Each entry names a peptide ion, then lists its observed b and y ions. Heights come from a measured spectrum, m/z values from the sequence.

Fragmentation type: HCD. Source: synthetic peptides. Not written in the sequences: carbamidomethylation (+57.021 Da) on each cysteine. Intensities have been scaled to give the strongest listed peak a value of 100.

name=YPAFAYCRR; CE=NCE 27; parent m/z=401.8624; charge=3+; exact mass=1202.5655
ProductMz,Intensity,annotation
175.119,4,y1
261.123,2,b2
327.661,1,y4++
331.220,1,y2
332.160,1,b3
363.179,4,y5++
436.713,25,y6++
472.232,72,y7++
491.251,1,y3
520.758,100,y8++
654.314,1,y4
725.351,1,y5
872.420,1,y6

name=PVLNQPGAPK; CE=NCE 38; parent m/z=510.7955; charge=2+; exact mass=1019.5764
ProductMz,Intensity,annotation
147.113,100,y1
197.128,39,b2
244.166,52,y2
310.213,6,b3
315.203,6,y3
356.193,7,y7++
424.255,3,b4
469.277,47,y5
552.314,5,b5
711.378,16,y7
824.462,20,y8
923.531,8,y9

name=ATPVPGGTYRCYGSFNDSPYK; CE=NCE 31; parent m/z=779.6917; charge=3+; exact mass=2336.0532
ProductMz,Intensity,annotation
147.113,3,y1
173.092,7,b2
270.145,5,b3
310.176,3,y2
369.213,3,b4
407.229,16,y3
494.261,20,y4
589.262,1,y10++
609.288,2,y5
723.331,2,y6
828.859,1,y13++
870.399,1,y7
879.383,1,y14++
907.894,3,y15++
936.404,12,y16++
957.431,1,y8
984.931,100,y17++
1014.449,2,b19++
1014.453,2,y9
1034.465,3,y18++
1082.991,11,y19++
1493.648,1,y12

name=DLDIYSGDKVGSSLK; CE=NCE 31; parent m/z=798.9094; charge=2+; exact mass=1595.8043
ProductMz,Intensity,annotation
147.113,13,y1
229.118,25,b2
260.197,5,y2
344.145,100,b3
457.229,20,b4
489.267,5,y10++
491.282,10,y5
570.798,22,y11++
590.351,9,y6
620.293,5,b5
627.340,16,y12++
684.854,21,y13++
718.446,9,y7
741.396,4,y14++
833.473,4,y8
890.494,21,y9
977.526,52,y10
1140.589,65,y11
1253.674,8,y12
1368.701,10,y13

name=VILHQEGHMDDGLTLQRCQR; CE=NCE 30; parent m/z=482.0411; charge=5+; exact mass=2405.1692
ProductMz,Intensity,annotation
175.119,16,y1
213.160,15,b2
374.188,16,y5++
430.730,26,y6++
481.253,85,y7++
498.238,11,y12+++
537.795,9,y8++
543.924,18,y13+++
566.306,62,y9++
605.946,12,y15+++
623.820,48,y10++
648.632,22,y16+++
666.804,31,b12++
681.333,79,y11++
694.318,100,y17+++
732.013,12,y18+++
746.853,71,y12++
747.368,38,y5
908.415,10,y15++

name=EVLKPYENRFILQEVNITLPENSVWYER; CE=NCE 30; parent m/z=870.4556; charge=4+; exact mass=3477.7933
ProductMz,Intensity,annotation
175.119,7,y1
229.118,14,b2
304.162,3,y2
342.202,7,b3
467.225,7,y3
470.297,3,b4
565.304,1,b9++
587.317,1,b14+++
590.275,29,y9++
620.340,1,b15+++
638.838,2,b10++
646.817,4,y10++
653.304,20,y4
695.380,6,b11++
696.049,1,b17+++
729.732,3,b18+++
730.413,4,b6
751.922,10,b12++
767.426,1,b19+++
815.951,13,b13++
839.405,7,y6
859.456,2,b7
880.473,35,b14++
930.007,19,b15++
953.448,20,y7
987.028,29,b16++
1043.570,6,b17++
1082.490,10,y8
1094.094,4,b18++
1129.600,1,b9
1150.636,2,b19++
1179.543,100,y9
1292.627,11,y10
1389.753,6,b11
1393.675,7,y11
1502.837,1,b12

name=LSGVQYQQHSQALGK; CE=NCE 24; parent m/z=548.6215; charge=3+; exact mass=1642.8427
ProductMz,Intensity,annotation
147.113,1,y1
201.123,28,b2
204.134,6,y2
258.145,4,b3
317.218,2,y3
357.213,5,b4
370.706,1,y7++
388.255,2,y4
434.735,1,y8++
485.272,1,b5
498.765,2,y9++
516.314,1,y5
521.259,1,b9++
564.775,1,b10++
580.296,19,y10++
603.346,3,y6
628.805,1,b11++
644.326,36,y11++
648.335,1,b6
664.323,1,b12++
693.860,9,y12++
720.865,1,b13++
722.371,100,y13++
740.405,3,y7
749.376,1,b14++
765.887,86,y14++
776.394,1,b7
868.464,2,y8
904.452,1,b8
996.522,1,y9
1128.543,1,b10
1159.585,1,y10
1287.644,1,y11
1327.639,1,b12